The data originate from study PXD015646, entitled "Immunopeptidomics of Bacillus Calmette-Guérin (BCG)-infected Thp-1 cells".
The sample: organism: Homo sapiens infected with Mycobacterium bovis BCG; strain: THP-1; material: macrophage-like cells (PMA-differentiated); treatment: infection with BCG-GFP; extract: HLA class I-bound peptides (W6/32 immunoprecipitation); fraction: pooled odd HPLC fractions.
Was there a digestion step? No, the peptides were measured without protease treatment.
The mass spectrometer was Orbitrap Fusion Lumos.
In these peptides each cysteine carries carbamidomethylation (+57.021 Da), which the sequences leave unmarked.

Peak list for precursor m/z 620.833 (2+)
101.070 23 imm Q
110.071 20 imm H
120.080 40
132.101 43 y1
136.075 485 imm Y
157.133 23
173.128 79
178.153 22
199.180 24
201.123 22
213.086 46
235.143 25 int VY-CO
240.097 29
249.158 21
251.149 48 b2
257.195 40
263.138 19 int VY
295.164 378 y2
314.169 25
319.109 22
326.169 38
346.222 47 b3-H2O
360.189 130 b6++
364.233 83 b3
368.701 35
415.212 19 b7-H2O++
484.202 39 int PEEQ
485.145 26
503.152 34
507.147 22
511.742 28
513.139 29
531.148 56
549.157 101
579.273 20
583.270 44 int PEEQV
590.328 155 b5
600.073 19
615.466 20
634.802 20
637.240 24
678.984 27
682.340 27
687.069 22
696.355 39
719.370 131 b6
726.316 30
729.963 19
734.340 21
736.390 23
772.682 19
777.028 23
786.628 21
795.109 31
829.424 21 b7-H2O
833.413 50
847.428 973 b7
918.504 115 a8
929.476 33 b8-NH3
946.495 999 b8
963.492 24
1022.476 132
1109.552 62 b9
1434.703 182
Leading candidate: HLLPEEQVYL 99%
Molecular formula: C58H89N13O17; Explained intensity: 72%; Protein match: E3 ubiquitin-protein ligase UBR5 (UBR5, O95071); Location: 1362-1371; Residues the ladder does not order: H1-L2, P4-E5